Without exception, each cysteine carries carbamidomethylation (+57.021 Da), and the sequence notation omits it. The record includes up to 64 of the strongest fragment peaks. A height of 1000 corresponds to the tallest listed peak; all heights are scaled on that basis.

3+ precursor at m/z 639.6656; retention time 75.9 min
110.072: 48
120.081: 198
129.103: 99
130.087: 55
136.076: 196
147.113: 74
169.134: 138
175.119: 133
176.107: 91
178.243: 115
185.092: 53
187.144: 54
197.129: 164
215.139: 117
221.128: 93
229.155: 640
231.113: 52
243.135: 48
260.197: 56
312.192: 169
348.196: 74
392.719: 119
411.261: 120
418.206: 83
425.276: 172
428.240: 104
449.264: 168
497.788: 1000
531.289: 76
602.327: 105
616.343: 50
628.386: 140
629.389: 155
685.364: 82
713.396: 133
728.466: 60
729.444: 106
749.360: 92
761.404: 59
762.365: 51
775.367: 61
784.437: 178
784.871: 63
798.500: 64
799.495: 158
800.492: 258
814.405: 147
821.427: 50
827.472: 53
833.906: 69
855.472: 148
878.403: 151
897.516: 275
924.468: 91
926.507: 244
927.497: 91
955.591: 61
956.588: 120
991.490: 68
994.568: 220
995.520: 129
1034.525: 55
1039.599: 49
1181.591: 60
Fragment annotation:
| m/z | ion |
|---|---|
| 175.119 | y1 |
| 418.206 | y3 |
| 531.289 | y4 |
| 602.327 | y5 |
| 749.360 | y6 |
| 878.403 | y7 |
| 991.490 | y8 |
| 713.396 | b7 |
| 784.437 | b8 |
| 392.719 | b8^2 |
| 855.472 | b9 |
| 428.240 | b9^2 |
| 926.507 | b10 |
| 1039.599 | b11 |
| 685.364 | y6-64 |
| 814.405 | y7-64 |
| 927.497 | y8-64 |
| 120.081 | b2-17^2 |
| 348.196 | b7-18^2 |
| 827.472 | a9 |
Potential peptides:
1) RVEAVTGAAALEM(ox)ALQDR: high, 99%
Bonds covered: 10 of 17 | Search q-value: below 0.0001 | Neutral mass: 1915.975 Da

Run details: The sample was prepared from Moorella thermoacetica ATCC 39073. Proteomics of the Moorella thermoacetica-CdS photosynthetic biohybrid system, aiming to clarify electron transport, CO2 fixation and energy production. The sample: strain: ATCC 39073. The digestion used trypsin. The instrument was Orbitrap Fusion Lumos, and the fragmentation method was HCD.